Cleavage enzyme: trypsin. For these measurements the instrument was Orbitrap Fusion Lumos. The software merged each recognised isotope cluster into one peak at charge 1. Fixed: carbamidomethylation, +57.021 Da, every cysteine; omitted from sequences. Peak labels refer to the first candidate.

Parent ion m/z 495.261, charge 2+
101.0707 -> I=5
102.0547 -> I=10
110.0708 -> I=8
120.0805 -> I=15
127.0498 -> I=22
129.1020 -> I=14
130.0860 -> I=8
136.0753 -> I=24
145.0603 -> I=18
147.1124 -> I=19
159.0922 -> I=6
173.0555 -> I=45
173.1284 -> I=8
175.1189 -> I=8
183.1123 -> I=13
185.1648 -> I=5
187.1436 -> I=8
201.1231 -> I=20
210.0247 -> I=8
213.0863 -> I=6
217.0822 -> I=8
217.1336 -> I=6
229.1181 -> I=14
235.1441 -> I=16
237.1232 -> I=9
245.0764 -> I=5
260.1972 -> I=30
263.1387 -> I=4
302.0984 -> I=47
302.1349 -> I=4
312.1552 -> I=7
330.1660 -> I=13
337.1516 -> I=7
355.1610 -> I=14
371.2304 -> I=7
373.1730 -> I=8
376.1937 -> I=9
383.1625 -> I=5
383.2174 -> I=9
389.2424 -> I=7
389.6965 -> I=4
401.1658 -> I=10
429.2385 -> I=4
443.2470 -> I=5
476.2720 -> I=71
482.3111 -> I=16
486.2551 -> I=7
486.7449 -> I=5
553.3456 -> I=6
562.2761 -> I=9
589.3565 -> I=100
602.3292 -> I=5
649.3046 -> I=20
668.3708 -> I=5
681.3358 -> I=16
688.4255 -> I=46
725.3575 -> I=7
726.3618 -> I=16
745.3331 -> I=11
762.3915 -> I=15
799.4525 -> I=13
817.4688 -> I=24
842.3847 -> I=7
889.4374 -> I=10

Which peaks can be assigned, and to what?
102.05 [immonium E]; 129.10 [y(1)-H2O]; 130.09 [y(1)-NH3]; 147.11 [y(1)]; 260.20 [y(2)]; 302.10 [b(3)]; 312.16 [internal LSE-H2O]; 330.17 [internal LSE]; 371.23 [y(3)-H2O]; 373.17 [a(4)]; 389.24 [y(3)]; 401.17 [b(4)]; 429.24 [y(8)-NH3²⁺]; 443.25 [internal LSEL]; 476.27 [y(4)]; 486.26 [p-H2O²⁺]; 486.74 [p-NH3²⁺]; 589.36 [y(5)]; 688.43 [y(6)]

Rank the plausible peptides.
DDAVLSELK
Chance of being right: 0.99
Alternative assignments: none

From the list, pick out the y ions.
y1, y2, y3, y4, y5 and y6.